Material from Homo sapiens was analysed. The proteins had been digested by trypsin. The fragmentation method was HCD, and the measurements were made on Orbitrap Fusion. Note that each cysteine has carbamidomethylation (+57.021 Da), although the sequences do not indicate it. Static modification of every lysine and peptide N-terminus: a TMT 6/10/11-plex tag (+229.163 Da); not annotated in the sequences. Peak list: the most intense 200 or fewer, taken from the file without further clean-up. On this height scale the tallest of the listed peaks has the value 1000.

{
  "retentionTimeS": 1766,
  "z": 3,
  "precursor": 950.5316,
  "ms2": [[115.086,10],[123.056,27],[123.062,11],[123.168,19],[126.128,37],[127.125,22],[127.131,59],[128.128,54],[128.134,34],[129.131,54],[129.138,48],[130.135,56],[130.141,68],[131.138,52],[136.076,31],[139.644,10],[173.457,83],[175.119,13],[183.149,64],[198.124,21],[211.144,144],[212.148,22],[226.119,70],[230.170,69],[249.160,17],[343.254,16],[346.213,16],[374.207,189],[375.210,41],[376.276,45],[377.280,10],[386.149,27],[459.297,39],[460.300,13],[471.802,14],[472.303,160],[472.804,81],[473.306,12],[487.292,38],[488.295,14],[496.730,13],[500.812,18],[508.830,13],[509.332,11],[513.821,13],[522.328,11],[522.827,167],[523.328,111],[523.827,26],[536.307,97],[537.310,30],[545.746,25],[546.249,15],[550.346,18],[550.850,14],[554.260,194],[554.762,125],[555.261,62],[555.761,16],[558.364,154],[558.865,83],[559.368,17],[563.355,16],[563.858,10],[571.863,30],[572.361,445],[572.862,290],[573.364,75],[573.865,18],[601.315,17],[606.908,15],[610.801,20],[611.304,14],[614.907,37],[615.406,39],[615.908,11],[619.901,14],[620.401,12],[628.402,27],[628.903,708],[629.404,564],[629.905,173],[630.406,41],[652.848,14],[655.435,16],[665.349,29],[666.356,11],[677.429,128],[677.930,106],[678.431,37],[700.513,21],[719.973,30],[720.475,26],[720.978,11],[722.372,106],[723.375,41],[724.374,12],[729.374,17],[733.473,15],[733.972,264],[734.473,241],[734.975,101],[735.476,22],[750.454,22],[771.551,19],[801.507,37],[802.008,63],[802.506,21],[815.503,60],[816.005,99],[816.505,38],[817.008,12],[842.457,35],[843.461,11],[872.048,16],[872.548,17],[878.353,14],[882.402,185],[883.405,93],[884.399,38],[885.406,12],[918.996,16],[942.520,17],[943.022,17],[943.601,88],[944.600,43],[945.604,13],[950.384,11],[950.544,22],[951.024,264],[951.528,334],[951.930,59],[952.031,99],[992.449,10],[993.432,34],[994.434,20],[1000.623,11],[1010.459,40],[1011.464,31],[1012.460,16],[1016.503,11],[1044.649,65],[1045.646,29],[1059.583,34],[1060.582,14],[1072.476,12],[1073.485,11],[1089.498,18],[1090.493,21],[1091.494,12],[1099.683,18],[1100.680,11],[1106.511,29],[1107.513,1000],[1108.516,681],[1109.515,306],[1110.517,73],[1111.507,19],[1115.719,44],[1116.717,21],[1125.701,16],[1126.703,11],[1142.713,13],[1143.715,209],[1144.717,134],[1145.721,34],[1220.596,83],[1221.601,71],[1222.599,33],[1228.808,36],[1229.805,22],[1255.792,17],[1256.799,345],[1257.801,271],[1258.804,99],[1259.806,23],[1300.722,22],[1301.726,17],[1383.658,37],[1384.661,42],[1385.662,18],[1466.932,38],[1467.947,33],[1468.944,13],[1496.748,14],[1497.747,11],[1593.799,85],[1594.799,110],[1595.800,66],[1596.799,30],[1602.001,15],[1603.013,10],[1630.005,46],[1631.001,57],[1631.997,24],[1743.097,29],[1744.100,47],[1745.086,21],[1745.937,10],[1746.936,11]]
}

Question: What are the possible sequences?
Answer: LKAGDTVIPLYIPQCGECK
How sure: 99%
Other possibilities: n/a

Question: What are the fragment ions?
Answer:
| m/z | ion |
|---|---|
| 126.128 | tag reporter |
| 127.125 | tag reporter |
| 127.131 | tag reporter |
| 128.128 | tag reporter |
| 128.134 | tag reporter |
| 129.131 | tag reporter |
| 129.138 | tag reporter |
| 130.135 | tag reporter |
| 130.141 | tag reporter |
| 131.138 | tag reporter |
| 136.076 | imm Y |
| 183.149 | internal-IP-CO |
| 198.124 | internal-PQ-CO |
| 211.144 | internal-IP |
| 212.148 | internal-IP 13C |
| 226.119 | internal-PQ |
| 230.170 | tag ion |
| 343.254 | b1 |
| 374.207 | internal-PLY |
| 375.210 | internal-PLY 13C |
| 376.276 | y1 |
| 377.280 | y1 13C |
| 386.149 | internal-PQC |
| 472.303 | b5 2+ |
| 472.804 | b5 2+ 13C |
| 473.306 | b5 2+ 13C2 |
| 487.292 | internal-IPLY |
| 488.295 | internal-IPLY 13C |
| 496.730 | y6-H2O 2+ |
| 513.821 | b6-H2O 2+ |
| 522.827 | b6 2+ |
| 523.328 | b6 2+ 13C |
| 523.827 | b6 2+ 13C2 |
| 536.307 | y2 |
| 537.310 | y2 13C |
| 545.746 | y7-NH3 2+ |
| 546.249 | y7-NH3 2+ 13C |
| 554.260 | y7 2+ |
| 554.762 | y7 2+ 13C |
| 555.261 | y7 2+ 13C2 |
| 555.761 | y7 2+ 13C3 |
| 563.355 | b7-H2O 2+ |
| 563.858 | b7-H2O 2+ 13C |
| 572.361 | b7 2+ |
| 572.862 | b7 2+ 13C |
| 573.364 | b7 2+ 13C2 |
| 573.865 | b7 2+ 13C3 |
| 610.801 | y8 2+ |
| 611.304 | y8 2+ 13C |
| 619.901 | b8-H2O 2+ |
| 620.401 | b8-H2O 2+ 13C |
| 628.903 | b8 2+ |
| 629.404 | b8 2+ 13C |
| 629.905 | b8 2+ 13C2 |
| 630.406 | b8 2+ 13C3 |
| 665.349 | y3 |
| 666.356 | y3 13C |
| 677.429 | b9 2+ |
| 677.930 | b9 2+ 13C |
| 678.431 | b9 2+ 13C2 |
| 700.513 | b2 |
| 722.372 | y4 |
| 723.375 | y4 13C |
| 724.374 | y4 13C2 |
| 733.972 | b10 2+ |
| 734.473 | b10 2+ 13C |
| 734.975 | b10 2+ 13C2 |
| 735.476 | b10 2+ 13C3 |
| 771.551 | b3 |
| 815.503 | b11 2+ |
| 816.005 | b11 2+ 13C |
| 816.505 | b11 2+ 13C2 |
| 817.008 | b11 2+ 13C3 |
| 872.048 | b12 2+ |
| 872.548 | b12 2+ 13C |
| 882.402 | y5 |
| 883.405 | y5 13C |
| 943.601 | b5 |
| 944.600 | b5 13C |
| 945.604 | b5 13C2 |
| 992.449 | y6-H2O |
| 993.432 | y6-NH3 |
| 994.434 | y6-NH3 13C |
| 1010.459 | y6 |
| 1011.464 | y6 13C |
| 1012.460 | y6 13C2 |
| 1044.649 | b6 |
| 1045.646 | b6 13C |
| 1089.498 | y7-H2O |
| 1090.493 | y7-NH3 |
| 1091.494 | y7-NH3 13C |
| 1107.513 | y7 |
| 1108.516 | y7 13C |
| 1109.515 | y7 13C2 |
| 1110.517 | y7 13C3 |
| 1115.719 | a7 |
| 1116.717 | a7 13C |
| 1125.701 | b7-H2O |
| 1126.703 | b7-H2O 13C |
| 1143.715 | b7 |
| 1144.717 | b7 13C |
| 1145.721 | b7 13C2 |
| 1220.596 | y8 |
| 1221.601 | y8 13C |
| 1222.599 | y8 13C2 |
| 1228.808 | a8 |
| 1229.805 | a8 13C |
| 1256.799 | b8 |
| 1257.801 | b8 13C |
| 1258.804 | b8 13C2 |
| 1259.806 | b8 13C3 |
| 1383.658 | y9 |
| 1384.661 | y9 13C |
| 1385.662 | y9 13C2 |
| 1466.932 | b10 |
| 1467.947 | b10 13C |
| 1468.944 | b10 13C2 |
| 1496.748 | y10 |
| 1497.747 | y10 13C |
| 1593.799 | y11 |
| 1594.799 | y11 13C |
| 1595.800 | y11 13C2 |
| 1596.799 | y11 13C3 |
| 1602.001 | a11 |
| 1603.013 | a11 13C |
| 1630.005 | b11 |
| 1631.001 | b11 13C |
| 1631.997 | b11 13C2 |
| 1743.097 | b12 |
| 1744.100 | b12 13C |

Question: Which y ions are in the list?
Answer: y1, y2, y3, y4, y5, y6, y7, y8, y9, y10 and y11.

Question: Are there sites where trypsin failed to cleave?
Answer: It contains 1, located after K2.